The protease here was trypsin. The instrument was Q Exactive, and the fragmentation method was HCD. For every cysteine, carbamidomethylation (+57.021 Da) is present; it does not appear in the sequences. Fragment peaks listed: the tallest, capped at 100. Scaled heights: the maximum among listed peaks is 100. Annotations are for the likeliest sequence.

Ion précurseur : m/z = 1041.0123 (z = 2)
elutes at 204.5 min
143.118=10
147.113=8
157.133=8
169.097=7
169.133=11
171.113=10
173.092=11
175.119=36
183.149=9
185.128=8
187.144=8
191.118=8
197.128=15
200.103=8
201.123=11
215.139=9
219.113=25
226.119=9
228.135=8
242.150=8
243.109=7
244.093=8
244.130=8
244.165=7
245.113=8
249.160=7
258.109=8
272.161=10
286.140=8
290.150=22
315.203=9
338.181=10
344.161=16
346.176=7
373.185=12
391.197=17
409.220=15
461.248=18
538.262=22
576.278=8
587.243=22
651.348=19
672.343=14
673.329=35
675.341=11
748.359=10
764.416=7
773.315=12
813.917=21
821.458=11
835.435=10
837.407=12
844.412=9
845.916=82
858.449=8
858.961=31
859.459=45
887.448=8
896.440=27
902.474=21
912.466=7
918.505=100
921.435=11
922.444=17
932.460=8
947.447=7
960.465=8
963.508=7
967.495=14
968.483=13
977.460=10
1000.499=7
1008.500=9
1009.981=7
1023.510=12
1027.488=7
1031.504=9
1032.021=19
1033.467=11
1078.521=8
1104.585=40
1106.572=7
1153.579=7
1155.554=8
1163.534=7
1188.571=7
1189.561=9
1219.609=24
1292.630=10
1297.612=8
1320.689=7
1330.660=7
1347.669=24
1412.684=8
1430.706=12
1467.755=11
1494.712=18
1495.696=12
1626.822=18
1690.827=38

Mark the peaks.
{"int GL-CO": 143.118, "int PV-CO": 169.133, "int GL": 171.113, "int AT": 173.092, "y1": 175.119, "a2": 191.118, "int PV": 197.128, "b2": 219.113, "int AAT-H2O": 226.119, "int QD": 244.093, "int AAT": 244.130, "b3": 290.150, "y2": 338.181, "b4-H2O": 373.185, "b4": 391.197, "y3": 409.220, "y4": 538.262, "y5": 651.348, "y14-CH4SO++": 813.917, "y7": 821.458, "y14-NH3++": 837.407, "y14++": 845.916, "y15++": 896.440, "y8": 918.505, "y9": 1104.585, "y10": 1219.609, "y11": 1347.669, "y12-CH4SO": 1430.706, "y12": 1494.712, "y14-CH4SO": 1626.822, "y14": 1690.827}

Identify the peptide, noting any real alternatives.
  FAATPVM(ox)QDWPGLIEAYR: almost certain

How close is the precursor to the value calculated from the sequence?
theoretical_mz=1041.0117; error=+0.6 ppm.

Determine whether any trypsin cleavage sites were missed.
No site was missed.

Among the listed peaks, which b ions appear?
b2, b3 and b4.

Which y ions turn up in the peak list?
y1, y2, y3, y4, y5, y7, y8, y9, y10, y11, y12, y14 and y15.